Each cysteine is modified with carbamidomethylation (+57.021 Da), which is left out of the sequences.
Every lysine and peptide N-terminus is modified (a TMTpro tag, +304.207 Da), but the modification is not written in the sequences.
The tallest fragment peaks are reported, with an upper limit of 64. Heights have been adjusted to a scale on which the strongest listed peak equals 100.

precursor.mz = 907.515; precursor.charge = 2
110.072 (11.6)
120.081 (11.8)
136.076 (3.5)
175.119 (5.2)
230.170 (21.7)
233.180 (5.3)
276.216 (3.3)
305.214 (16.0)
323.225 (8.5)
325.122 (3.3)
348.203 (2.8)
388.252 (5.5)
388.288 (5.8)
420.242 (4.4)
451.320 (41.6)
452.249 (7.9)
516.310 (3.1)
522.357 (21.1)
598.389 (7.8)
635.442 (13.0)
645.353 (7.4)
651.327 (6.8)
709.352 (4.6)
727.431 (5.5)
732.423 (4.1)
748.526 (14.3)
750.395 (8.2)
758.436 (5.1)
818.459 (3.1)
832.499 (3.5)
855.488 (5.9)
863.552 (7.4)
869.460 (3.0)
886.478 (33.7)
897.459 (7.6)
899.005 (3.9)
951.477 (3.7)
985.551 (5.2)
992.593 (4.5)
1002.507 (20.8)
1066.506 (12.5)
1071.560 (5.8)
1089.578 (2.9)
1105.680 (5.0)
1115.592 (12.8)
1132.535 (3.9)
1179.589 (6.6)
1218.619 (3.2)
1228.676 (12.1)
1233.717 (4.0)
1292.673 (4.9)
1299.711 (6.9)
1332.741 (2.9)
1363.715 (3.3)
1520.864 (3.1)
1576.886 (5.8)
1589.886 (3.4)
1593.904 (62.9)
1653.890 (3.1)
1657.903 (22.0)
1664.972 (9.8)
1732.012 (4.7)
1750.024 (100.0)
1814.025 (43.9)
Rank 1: M[+15.9949]QELEDILAK (99%)
Modified residues: oxidation on M1; Elemental formula: C67[13C]14H138N14[15N]4O25S; Monoisotopic mass: 1813.0152 Da; Explained intensity: 40%; Backbone bonds with an ion: 8 of 9; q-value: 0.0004; From protein: Lamin-B1 (LMNB1, A0A9F5IP76); Location: 323-332; Taxon: Python bivittatus; Residues whose order the peaks leave open: Q2-E3
Peak labels: precursor 1814.03, y1 451.32, y2 522.36, b6-64 1002.51, cleaved tag 305.21, y4 748.53, y3 635.44, b7-64 1115.59, b6 1066.51, b8-64 1228.68, b1 452.25, y5 863.55, b3-64 645.35, b9-64 1299.71, b7 1179.59, b4-64 758.44, y7 1105.68, b8 1292.67, b3 709.35, y6 992.59, precursor-17^2+ 899.01, b5 951.48, b9 1363.72, b2-64 516.31

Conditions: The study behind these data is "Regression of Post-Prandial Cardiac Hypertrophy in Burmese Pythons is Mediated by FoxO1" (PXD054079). The sample was obtained from Python bivittatus. Sample conditions: material: heart ventricle tissue; mixed: pooled feeding timepoints (TMT multiplex). The proteins underwent trypsin digestion. The experiment used Q Exactive HF-X as its mass spectrometer. Multiply charged fragments may be listed at their singly charged m/z, since the data were charge-deconvoluted.